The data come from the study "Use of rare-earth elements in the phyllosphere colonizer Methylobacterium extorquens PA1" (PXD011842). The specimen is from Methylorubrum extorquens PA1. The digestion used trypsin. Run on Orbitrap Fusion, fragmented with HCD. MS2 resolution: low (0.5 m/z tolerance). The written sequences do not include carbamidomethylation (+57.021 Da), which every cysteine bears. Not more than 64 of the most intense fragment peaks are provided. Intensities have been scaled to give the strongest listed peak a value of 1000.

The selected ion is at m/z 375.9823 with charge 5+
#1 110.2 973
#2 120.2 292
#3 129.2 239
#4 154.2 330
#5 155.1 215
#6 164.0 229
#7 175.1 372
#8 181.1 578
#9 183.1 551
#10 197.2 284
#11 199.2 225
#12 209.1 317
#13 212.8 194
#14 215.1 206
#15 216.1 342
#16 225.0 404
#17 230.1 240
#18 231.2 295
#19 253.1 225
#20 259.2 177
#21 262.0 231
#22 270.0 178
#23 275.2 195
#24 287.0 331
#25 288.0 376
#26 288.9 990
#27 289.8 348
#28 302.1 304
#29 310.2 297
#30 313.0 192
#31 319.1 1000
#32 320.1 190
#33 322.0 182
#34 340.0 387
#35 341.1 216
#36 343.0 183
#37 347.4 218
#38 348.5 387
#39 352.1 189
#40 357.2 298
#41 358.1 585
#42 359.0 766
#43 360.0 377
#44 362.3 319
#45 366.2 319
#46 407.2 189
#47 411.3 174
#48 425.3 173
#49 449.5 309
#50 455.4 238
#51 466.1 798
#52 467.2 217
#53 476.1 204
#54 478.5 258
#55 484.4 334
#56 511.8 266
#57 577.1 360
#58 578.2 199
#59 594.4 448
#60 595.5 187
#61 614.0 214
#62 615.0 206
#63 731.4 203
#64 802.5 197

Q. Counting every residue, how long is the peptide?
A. 17 residues.

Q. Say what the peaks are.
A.
110.2,Imm-H
175.1,y1
216.1,b2
262.0,y2
302.1,y8+++ or y3-NH3
313.0,b3
319.1,y3
359.0,b10+++
366.2,y6++
466.1,y4
467.2,y4 iso1
484.4,y13+++
594.4,y5
595.5,y5 iso1
614.0,y11++
731.4,y6
802.5,y7

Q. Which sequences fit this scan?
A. SQPLSHDAHTAHQFGSR
Estimated confidence: 0.99
Next best: n/a

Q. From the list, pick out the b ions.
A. b2, b3 and b10.